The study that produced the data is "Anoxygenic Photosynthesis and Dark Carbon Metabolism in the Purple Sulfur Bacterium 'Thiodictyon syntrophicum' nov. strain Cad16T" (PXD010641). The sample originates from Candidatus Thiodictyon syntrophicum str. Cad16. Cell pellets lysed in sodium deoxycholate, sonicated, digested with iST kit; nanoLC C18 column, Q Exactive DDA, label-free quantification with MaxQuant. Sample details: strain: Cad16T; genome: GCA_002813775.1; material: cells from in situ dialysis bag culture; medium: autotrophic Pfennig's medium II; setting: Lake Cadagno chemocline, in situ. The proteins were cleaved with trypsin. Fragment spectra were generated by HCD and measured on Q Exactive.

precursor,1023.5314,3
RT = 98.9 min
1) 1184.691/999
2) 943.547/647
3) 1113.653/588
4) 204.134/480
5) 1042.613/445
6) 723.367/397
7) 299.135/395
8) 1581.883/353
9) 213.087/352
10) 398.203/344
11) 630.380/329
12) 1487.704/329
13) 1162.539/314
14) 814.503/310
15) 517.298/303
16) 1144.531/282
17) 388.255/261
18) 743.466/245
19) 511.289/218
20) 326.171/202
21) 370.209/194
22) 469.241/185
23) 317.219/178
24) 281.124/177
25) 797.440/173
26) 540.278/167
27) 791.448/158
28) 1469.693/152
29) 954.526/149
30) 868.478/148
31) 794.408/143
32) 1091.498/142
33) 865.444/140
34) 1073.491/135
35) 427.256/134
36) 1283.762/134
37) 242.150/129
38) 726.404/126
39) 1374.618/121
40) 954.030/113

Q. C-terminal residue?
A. K = lysine.

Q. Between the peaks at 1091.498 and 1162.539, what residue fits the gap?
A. Between the peaks lies a gap of 71.041, matching alanine (A), for which the residue mass is 71.037.

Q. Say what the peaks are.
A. 204.134 = y2 +GK, 317.219 = y3 +I, 388.255 = y4 +A, 517.298 = y5 +E, 630.380 = y6 +L, 743.466 = y7 +I, 814.503 = y8 +A, 943.547 = y9 +E, 1042.613 = y10 +V, 1113.653 = y11 +A, 1184.691 = y12 +A, 1283.762 = y13 +V, 1581.883 = y16 +PSN, 791.448 = y16++, 954.030 = y19++ +PDL, 242.150 = b3 +GLA, 1091.498 = b12, 1162.539 = b13 +A, 1374.618 = b15 +PD, 1487.704 = b16 +L, 511.289 = b6-H2O, 1073.491 = b12-H2O, 1144.531 = b13-H2O, 1469.693 = b16-H2O, 213.087 = int. PD, 281.124 = int. PSN-H2O, 299.135 = int. PSN, 326.171 = int. PDL, 398.203 = int. PSNV, 427.256 = int. EAIL, 469.241 = int. PSNVA, 540.278 = int. PSNVAA, 954.526 = y19++ 13C

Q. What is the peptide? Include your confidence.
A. {"GLATSVGDEGGFAPDLPSNVAAVEAILEAIGK": 0.99}

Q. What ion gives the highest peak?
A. The annotation at m/z 1184.691 is y12, which stands for the last 12 residues (AAVEAILEAIGK), charge 1+.

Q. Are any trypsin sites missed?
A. Zero.

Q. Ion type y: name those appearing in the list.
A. y2, y3, y4, y5, y6, y7, y8, y9, y10, y11, y12, y13, y16 and y19.

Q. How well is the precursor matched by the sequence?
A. We calculate m/z 1023.5311, so the error is +0.3 ppm.